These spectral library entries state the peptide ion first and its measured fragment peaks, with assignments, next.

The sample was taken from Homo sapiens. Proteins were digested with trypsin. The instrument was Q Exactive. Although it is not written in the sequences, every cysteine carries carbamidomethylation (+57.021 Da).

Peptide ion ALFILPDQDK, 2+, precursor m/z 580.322
101.072 5 imm(Q)
102.056 7
110.071 18
120.081 100 imm(F)
129.097 17
130.074 9
136.076 24
141.103 10
143.118 7
147.108 12
157.132 38 a2
159.091 11
169.102 10
171.107 8
173.124 14
175.119 9
183.134 7
185.130 34 b2
187.107 8
199.146 12
201.121 13
207.113 6
209.141 4
213.110 7
215.135 5
226.121 9
227.135 8
229.129 4
233.164 28 LF-CO internal
237.135 7
244.109 7
245.070 4
261.160 19 LF internal
272.154 5
283.145 4
284.196 5
287.177 6
300.154 5
332.195 29 b3
341.148 7 PDQ internal
361.244 4
372.187 4 y3-H2O
373.171 8 y3-NH3
390.198 11 y3
417.286 4 a4
445.282 6 b4
456.172 12 PDQD internal
462.290 12
481.205 7
490.286 4
505.225 7 y4
549.248 9
602.279 81 y5
678.321 7
698.445 10
715.362 44 y6
755.478 21
826.509 15
828.443 16 y7
841.378 7
923.571 9
959.565 4
975.512 16 y8
1045.466 7
Confidence: 0.99

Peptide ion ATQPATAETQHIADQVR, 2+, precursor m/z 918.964
101.072 27 imm(Q)
129.076 2
145.098 4 a2
155.082 16 b2-H2O
169.097 4 PA internal
172.108 3
173.098 5
175.120 10 y1
212.103 4 TQ-H2O internal
226.119 2 QP internal
230.114 3 TQ internal
240.098 3
252.134 3 PAT-H2O internal
270.145 6 PAT internal
283.140 17 b3-H2O
297.156 2 QPA internal
301.150 5 b3
323.172 2
341.182 4 PATA internal
363.167 2
380.191 2 b4-H2O
398.204 3 b4
402.246 18 y3
433.205 3
452.215 3 b5-NH3
469.238 3 b5
470.224 5 PATAE internal
517.275 6 y4
548.232 7
552.276 2 b6-H2O
570.284 2 b6
588.311 19 y5
634.324 3 y11++
661.315 4
673.786 2
682.295 7
684.848 12 y12++
701.394 13 y6
720.365 4 y13++
751.368 3
759.884 16 y14-H2O++
768.891 100 y14++
808.383 8
815.405 5
823.911 36 y15-H2O++
832.920 3 y15++
838.453 21 y7
883.450 3 y16++
909.955 10 parent-H2O++
936.441 2
949.475 4 y8-NH3
966.510 9 y8
1067.561 22 y9
1135.543 6
1178.593 2 y10-H2O
1196.604 21 y10
1249.621 4 b12
1267.639 25 y11
1362.609 2
1368.687 19 y12
1435.678 2 b14
1439.724 10 y13
1518.765 6 y14-H2O
1536.776 68 y14
Confidence: 0.99

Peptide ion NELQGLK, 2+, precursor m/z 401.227
101.076 14
102.056 37 imm(E)
110.071 11
120.081 6
129.099 62
130.085 42 y1-NH3
136.069 20
143.118 11
147.113 71 y1
157.069 17
169.077 8
171.081 17
175.118 21
181.061 16
185.075 22
186.104 15
187.097 6
197.125 9
199.079 35
209.056 9
216.098 61 a2
225.122 22
226.086 29
235.112 10
237.123 27
242.154 18
244.094 34 b2
253.121 28
260.197 18 y2
261.648 6
271.163 7
277.118 15
281.125 20
294.144 6
295.128 14
298.140 7
299.171 40 LQG internal
305.113 9
312.155 7
317.218 79 y3
323.124 43
331.206 7
340.159 6
349.196 8
353.181 6
357.177 7 b3
371.232 6
375.194 8
383.218 8
384.214 42
427.264 28 y4-H2O
428.251 100 y4-NH3
438.193 7
445.277 66 y4
455.257 7
470.309 17
508.202 7
523.328 8
535.310 7
558.361 100 y5
589.359 9
669.393 10 y6-H2O
687.403 28 y6
697.388 47
Confidence: 0.99